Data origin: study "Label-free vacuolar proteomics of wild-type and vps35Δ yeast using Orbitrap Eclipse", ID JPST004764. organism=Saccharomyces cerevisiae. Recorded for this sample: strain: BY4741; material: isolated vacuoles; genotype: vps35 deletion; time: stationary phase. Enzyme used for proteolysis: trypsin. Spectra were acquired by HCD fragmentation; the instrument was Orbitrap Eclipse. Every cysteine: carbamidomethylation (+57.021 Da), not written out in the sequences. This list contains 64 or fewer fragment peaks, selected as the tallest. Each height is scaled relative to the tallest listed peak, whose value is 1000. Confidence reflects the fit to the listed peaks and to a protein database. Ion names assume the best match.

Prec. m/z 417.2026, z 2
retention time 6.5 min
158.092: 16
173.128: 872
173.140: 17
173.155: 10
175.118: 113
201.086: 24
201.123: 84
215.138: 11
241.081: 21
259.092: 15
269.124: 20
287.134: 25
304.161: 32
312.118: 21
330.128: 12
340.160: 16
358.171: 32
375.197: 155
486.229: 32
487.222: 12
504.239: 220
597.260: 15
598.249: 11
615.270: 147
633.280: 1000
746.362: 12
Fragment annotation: {"y1-NH3": 158.092, "a2": 173.128, "y1": 175.118, "int. EA": 201.086, "b2": 201.123, "int. EE-H2O": 241.081, "int. EE": 259.092, "y2-NH3": 287.134, "y2": 304.161, "int. EEA-H2O": 312.118, "int. EEA": 330.128, "y3-NH3": 358.171, "y3": 375.197, "y4-H2O": 486.229, "y4": 504.239, "y5-H2O": 615.270, "y5": 633.280, "y6": 746.362}
Match: SIEEAER
Confidence in the match: 0.99
Runners-up: none
Chemical formula: C33H56N10O15; Intensity explained: 96%; Cleavages seen: 6 of 6; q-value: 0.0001; Protein: SRP-independent targeting protein 3 (PHO88, P38264); Protein positions: 173-179; Precursor neutral mass: 832.391 Da